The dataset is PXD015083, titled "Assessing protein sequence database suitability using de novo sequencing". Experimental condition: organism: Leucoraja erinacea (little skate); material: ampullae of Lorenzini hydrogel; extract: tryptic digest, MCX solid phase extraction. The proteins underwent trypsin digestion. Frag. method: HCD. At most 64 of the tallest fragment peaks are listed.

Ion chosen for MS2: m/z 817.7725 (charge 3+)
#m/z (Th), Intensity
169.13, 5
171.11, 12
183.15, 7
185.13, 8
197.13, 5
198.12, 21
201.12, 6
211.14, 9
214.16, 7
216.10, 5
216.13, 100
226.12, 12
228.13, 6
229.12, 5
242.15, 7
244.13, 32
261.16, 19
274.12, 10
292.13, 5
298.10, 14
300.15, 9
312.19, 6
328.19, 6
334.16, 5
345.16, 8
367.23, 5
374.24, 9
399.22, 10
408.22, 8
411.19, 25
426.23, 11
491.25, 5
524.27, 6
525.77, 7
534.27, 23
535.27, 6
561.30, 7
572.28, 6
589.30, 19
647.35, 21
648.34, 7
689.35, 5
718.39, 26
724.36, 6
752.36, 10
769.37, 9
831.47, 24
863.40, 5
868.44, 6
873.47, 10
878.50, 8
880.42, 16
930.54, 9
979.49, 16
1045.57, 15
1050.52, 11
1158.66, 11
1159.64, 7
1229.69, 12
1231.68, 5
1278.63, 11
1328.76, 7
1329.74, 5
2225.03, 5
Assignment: [Carbamidomethyl]-SVPLTNYYQVALDVLALC[Carbamidomethyl]INK (moderate)
Peak labels:
* 169.13 = internal-VP-CO
* 171.11 = internal-VA
* 183.15 = internal-PL-CO
* 185.13 = internal-AL
* 197.13 = internal-VP
* 201.12 = internal-LD-CO
* 211.14 = internal-PL
* 216.10 = internal-TN
* 216.13 = a2
* 226.12 = b2-H2O
* 228.13 = internal-QV
* 229.12 = internal-LD
* 244.13 = b2
* 261.16 = y2
* 274.12 = internal-LC[Carbamidomethyl]
* 292.13 = internal-YQ
* 300.15 = internal-ALD
* 312.19 = internal-PLT
* 328.19 = internal-LDV
* 345.16 = internal-ALC[Carbamidomethyl]
* 374.24 = y3
* 399.22 = internal-VALD
* 426.23 = internal-PLTN
* 534.27 = y4
* 589.30 = internal-PLTNY
* 647.35 = y5
* 718.39 = y6
* 752.36 = internal-PLTNYY
* 831.47 = y7
* 930.54 = y8
* 1045.57 = y9
* 1158.66 = y10
* 1229.69 = y11
* 1328.76 = y12